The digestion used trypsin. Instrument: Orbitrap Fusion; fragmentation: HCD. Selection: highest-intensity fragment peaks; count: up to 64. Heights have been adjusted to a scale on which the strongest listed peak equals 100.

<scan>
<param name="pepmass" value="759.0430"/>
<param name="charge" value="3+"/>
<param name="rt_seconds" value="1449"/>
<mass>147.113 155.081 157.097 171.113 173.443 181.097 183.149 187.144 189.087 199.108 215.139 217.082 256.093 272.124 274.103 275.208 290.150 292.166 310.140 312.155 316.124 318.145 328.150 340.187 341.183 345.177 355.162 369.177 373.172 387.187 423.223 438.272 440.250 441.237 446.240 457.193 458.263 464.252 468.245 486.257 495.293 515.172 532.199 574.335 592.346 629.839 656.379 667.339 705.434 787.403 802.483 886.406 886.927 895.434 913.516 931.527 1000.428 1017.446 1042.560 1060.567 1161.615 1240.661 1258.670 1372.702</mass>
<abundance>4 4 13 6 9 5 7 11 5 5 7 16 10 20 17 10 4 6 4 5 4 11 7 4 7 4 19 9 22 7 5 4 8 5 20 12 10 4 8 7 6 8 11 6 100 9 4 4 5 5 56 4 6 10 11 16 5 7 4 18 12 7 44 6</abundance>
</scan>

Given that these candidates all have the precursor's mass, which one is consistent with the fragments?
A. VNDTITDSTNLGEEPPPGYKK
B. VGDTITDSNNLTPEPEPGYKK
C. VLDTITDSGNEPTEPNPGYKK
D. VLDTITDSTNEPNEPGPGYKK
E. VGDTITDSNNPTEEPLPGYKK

It is E, VGDTITDSNNPTEEPLPGYKK. b and y ions that find a matching peak: 5 for A, 15 for B, 5 for C, 5 for D and 20 for E.

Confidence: 99%
Ions assigned: y1 at 147.11; internal PG at 155.08; b2 at 157.10; internal PT-28 at 171.11; internal PT-18 at 181.10; internal TI-28 at 187.14; internal DT-28 at 189.09; internal PT at 199.11; internal TI at 215.14; internal DT at 217.08; internal GDT-18 at 256.09; b3 at 272.12; internal GDT at 274.10; y2 at 275.21; internal YK at 292.17; internal PTE-18 at 310.14; internal SNN at 316.12; internal PGY at 318.15; internal PTE at 328.15; internal EPL at 340.19; a4 at 345.18; b4-18 at 355.16; b4 at 373.17; internal GDTI at 387.19; y3 at 438.27; internal PGYK at 446.24; internal PTEE at 457.19; a5 at 458.26; b5-18 at 468.25; b5 at 486.26; y4 at 495.29; y5 at 592.35; y11^2 at 629.84; internal PLPGYK at 656.38; y6 at 705.43; y14^2 at 787.40; y7 at 802.48; y16-17^2 at 886.93; y16^2 at 895.43; y8-18 at 913.52; y8 at 931.53; b10-17 at 1000.43; b10 at 1017.45; y9-18 at 1042.56; y9 at 1060.57; y10 at 1161.62; y11-18 at 1240.66; y11 at 1258.67; y12 at 1372.70